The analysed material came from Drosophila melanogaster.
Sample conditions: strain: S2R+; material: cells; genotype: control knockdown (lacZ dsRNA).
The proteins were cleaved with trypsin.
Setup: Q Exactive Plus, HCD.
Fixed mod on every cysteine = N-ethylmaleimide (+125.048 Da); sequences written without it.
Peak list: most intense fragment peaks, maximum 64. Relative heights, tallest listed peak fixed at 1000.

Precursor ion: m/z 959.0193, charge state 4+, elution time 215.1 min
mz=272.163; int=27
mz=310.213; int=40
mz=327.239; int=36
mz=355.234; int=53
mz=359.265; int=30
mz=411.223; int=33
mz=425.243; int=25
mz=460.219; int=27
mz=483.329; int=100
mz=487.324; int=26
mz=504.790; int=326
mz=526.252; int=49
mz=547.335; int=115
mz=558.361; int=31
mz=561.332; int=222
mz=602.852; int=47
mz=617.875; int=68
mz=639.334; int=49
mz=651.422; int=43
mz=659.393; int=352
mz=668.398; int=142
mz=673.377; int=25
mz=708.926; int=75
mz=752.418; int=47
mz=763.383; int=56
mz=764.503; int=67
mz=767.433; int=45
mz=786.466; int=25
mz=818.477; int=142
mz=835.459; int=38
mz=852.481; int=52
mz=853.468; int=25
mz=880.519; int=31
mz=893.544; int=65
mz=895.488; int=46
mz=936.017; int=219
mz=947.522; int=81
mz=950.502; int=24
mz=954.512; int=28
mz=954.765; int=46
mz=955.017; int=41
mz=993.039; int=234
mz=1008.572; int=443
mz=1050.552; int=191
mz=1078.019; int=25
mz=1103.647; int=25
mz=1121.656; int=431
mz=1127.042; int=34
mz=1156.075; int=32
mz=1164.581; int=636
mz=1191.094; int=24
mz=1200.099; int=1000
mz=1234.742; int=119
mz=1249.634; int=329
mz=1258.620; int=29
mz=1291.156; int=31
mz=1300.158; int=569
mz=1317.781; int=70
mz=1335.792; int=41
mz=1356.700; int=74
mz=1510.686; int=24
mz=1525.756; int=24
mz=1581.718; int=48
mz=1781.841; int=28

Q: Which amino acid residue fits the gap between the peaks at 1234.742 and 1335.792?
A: The residue mass of threonine (T) is 101.048, which matches the gap of 101.050.

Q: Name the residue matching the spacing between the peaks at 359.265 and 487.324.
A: Delta = 128.059; match: glutamine (Q) (residue mass 128.059).

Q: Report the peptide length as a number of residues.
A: Peptide length = 34 residues.

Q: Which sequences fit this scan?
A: {"IGALKPALEDLITVACDNPSDILRLEEPYAQLVK": "99%"}

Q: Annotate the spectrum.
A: y3 +LVK at 359.27, y4 +Q at 487.32, y5 +A at 558.36, y7 +PY at 818.48, y8 +E at 947.52, y11^2 +RLE at 673.38, y13^2 +IL at 786.47, y16^2 +PSD at 936.02, y17^2 +N at 993.04, y18^2 +D at 1050.55, y19^2 +C at 1164.58, y20^2 +A at 1200.10, y21^2 +V at 1249.63, y22^2 +T at 1300.16, y23^2 +I at 1356.70, b4 at 355.23, b5 +K at 483.33, b7 +PA at 651.42, b8 +L at 764.50, b9 +E at 893.54, b10 +D at 1008.57, b10^2 at 504.79, b11 +L at 1121.66, b11^2 at 561.33, b12 +I at 1234.74, b12^2 at 617.88, b13 +T at 1335.79, b13^2 at 668.40, y14-NH3^2 at 835.46, y19-NH3^2 at 1156.08, y20-H2O^2 at 1191.09, y22-H2O^2 at 1291.16, b11-H2O at 1103.65, b13-H2O at 1317.78, b13-H2O^2 at 659.39, b14-H2O^2 at 708.93, a4 at 327.24, p-H2O^4 at 954.51, p-NH3^4 at 954.77, TVA internal at 272.16, PALE internal at 411.22, PYAQ internal at 460.22, PALED internal at 526.25, PALEDL internal at 639.33, p-NH3^4 13C at 955.02

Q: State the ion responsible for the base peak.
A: The ion y20^2 accounts for m/z 1200.099: the last 20 residues (ACDNPSDILRLEEPYAQLVK), charge 2+.

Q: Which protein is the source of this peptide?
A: Dosage compensation regulator mle (mle, P24785), residues 1108 to 1141.

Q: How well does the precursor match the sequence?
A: The computed m/z is 959.0156; the error is therefore +3.9 ppm.